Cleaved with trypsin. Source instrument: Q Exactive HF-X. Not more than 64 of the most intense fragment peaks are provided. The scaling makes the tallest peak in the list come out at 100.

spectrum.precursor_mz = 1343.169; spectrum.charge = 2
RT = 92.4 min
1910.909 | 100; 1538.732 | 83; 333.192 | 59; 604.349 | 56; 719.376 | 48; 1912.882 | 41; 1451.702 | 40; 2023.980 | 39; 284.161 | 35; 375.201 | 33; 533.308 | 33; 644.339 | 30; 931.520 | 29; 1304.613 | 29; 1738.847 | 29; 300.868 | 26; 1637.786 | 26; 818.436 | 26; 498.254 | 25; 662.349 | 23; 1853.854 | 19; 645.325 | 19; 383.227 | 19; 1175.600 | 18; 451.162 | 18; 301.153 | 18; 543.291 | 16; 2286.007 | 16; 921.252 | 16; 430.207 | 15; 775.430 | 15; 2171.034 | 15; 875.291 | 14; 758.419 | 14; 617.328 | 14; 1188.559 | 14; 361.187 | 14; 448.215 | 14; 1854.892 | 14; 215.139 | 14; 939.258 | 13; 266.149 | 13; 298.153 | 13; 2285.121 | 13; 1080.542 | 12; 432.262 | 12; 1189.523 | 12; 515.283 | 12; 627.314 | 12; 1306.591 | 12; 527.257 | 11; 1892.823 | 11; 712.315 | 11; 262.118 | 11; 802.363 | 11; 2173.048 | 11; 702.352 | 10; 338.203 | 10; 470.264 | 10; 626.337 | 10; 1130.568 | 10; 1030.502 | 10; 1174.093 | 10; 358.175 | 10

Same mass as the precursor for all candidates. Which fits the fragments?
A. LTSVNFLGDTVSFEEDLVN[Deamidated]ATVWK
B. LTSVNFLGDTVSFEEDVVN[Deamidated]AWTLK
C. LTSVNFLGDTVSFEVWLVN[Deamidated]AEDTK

A
Looking at matched b and y ions, we get 22 for A, 16 for B and 15 for C.

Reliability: 0.99
Matched peaks:
- y(2), 333.192
- y(3), 432.262
- y(4), 533.308
- y(5), 604.349
- y(6), 719.376
- y(7), 818.436
- y(8), 931.520
- y(10), 1175.600
- y(11), 1304.613
- y(12), 1451.702
- y(13), 1538.732
- y(14), 1637.786
- y(15), 1738.847
- y(16), 1853.854
- y(17), 1910.909
- y(18), 2023.980
- y(19), 2171.034
- y(20), 2285.121
- b(2), 215.139
- b(5), 515.283
- b(6), 662.349
- b(7), 775.430
- y(6)-NH3, 702.352
- b(3)-H2O, 284.161
- b(4)-H2O, 383.227
- b(5)-NH3, 498.254
- b(6)-H2O, 644.339
- b(6)-NH3, 645.325
- b(7)-NH3, 758.419
- b(10)-H2O, 1030.502
- b(11)-NH3, 1130.568
- int NF, 262.118
- int SVN, 301.153
- int VNF, 361.187
- int NFL, 375.201
- int SVNF, 448.215